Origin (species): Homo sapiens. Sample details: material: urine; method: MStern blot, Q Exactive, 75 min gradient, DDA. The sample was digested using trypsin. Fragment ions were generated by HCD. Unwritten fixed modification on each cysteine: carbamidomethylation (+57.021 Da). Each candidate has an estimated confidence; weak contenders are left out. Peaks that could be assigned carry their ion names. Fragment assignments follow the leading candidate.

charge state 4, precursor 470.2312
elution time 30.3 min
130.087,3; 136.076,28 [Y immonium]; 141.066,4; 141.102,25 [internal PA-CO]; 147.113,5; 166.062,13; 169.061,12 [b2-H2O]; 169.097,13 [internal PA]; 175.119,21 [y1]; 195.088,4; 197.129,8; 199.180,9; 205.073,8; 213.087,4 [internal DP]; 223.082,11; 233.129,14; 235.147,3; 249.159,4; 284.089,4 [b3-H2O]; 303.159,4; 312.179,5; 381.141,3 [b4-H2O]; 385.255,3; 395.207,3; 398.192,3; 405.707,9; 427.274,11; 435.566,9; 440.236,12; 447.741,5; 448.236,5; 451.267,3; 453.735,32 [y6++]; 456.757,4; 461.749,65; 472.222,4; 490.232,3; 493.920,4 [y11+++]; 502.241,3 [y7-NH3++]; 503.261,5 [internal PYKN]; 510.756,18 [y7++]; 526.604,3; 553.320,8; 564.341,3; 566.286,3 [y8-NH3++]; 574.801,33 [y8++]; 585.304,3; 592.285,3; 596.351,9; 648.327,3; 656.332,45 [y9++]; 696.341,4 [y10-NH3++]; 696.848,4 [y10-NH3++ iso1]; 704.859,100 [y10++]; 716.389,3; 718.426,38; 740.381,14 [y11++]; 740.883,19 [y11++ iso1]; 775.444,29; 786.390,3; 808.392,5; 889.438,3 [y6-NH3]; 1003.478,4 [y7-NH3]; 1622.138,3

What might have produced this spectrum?
EGDPAPYKNPERWYR [firm]

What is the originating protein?
Platelet glycoprotein VI (GP6, Q9HCN6), residues 148 to 162.

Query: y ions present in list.
y1, y6, y7, y8, y9, y10 and y11.

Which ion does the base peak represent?
The peak at m/z 704.859 is assigned to y10++, which represents the last 10 residues (PYKNPERWYR), charge 2+.